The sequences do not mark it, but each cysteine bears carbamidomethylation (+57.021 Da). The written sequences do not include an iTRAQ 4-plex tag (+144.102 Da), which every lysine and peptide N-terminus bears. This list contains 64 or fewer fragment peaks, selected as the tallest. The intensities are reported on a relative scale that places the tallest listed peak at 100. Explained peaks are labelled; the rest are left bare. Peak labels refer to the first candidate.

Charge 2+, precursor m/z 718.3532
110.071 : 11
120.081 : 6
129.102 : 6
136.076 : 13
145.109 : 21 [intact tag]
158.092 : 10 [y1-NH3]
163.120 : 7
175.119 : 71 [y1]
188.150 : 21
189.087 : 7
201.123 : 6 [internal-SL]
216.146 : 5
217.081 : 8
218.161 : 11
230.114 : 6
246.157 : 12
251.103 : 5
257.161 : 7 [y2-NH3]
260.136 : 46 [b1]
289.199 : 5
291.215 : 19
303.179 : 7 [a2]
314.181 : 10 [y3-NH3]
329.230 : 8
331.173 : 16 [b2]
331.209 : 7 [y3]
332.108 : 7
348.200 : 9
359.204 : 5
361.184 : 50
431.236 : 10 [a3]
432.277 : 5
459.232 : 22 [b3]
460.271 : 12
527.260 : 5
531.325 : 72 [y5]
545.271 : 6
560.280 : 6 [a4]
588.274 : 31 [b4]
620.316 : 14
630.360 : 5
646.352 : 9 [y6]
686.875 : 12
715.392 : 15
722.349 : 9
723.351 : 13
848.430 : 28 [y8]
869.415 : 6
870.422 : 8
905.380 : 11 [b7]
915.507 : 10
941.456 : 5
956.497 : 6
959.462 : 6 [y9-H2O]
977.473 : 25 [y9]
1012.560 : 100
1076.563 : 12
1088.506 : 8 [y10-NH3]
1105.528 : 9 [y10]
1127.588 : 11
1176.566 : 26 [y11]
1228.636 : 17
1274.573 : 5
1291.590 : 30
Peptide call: DAQEMADSLGVR
Confidence: 99%
Calculated monoisotopic mass: 1434.6895 Da
Precursor mass error: +1.6 ppm
Matched intensity: 47%
Backbone bonds with an ion: 8 of 11
Protein match: Eukaryotic translation initiation factor 5B (Eif5b, Q05D44)
Residues: 1040-1051
Measured neutral mass: 1434.692 Da
Order not shown by the fragments: M5-A6, S8-L9, G10-V11

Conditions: Organism: Mus musculus. Conditions of this sample: material: sperm; itraq mix: Cmtm4 knockout and wild type. Digested with trypsin. The mass spectrometer used for acquisition was Q Exactive.